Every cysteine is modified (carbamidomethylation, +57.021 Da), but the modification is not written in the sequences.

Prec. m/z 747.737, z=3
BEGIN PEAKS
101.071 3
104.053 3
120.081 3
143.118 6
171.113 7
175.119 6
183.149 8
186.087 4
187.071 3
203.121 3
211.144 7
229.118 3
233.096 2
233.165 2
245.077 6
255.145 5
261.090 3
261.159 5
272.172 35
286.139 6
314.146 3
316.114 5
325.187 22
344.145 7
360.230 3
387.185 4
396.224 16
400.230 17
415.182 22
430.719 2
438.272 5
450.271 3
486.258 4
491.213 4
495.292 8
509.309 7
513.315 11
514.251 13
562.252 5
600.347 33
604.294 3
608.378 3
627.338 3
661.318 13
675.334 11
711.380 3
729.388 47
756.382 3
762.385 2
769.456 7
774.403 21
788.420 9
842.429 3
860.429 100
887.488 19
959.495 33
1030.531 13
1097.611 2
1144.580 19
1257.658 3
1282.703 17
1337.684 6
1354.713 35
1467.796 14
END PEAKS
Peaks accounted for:
y1 175.119
y2 272.172
y3 400.230
y4 513.315
y5 600.347
y6 729.388
y7 860.429
y7^2 430.719
y8 959.495
y9 1030.531
y10 1144.580
y11 1257.658
y12 1354.713
y13 1467.796
b2 171.113
b3 286.139
b4 415.182
b5 514.251
b6 661.318
b7 774.403
b8 887.488
b12 1282.703
y2-NH3 255.145
y6-H2O 711.380
y12-NH3 1337.684
a2 143.118
a4 387.185
a5 486.258
int. LP-CO 183.149
int. NA 186.087
int. AD 187.071
int. LP 211.144
int. EV 229.118
int. ME-CO 233.096
int. FI-CO 233.165
int. DE 245.077
int. ME 261.090
int. FI 261.159
int. ADE 316.114
int. PLN 325.187
int. DEV 344.145
int. VFI 360.230
int. PLNA 396.224
int. LPLN 438.272
int. DEVF 491.213
int. PLNAV 495.292
imm(Q) 101.071
imm(M) 104.053
imm(F) 120.081
Leading candidate: VADEVFILPLNAVMESLQPR [99%]
Molecular formula: C101H165N25O30S; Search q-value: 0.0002; Protein's organism: Escherichia coli; Stretches of unproven order: V1-A2

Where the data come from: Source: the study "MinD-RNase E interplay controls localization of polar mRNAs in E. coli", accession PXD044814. This sample is of Escherichia coli origin. Sample details: strain: chi1488 (minicell-producing); material: minicells (cell poles); extract: anti-GFP pull-down of MS2-GFP-bound RNA, on-bead tryptic digest. Digestion: trypsin. Analysis was carried out on Q Exactive Plus. Fragments with a clear isotope pattern were recalculated as singly charged ions.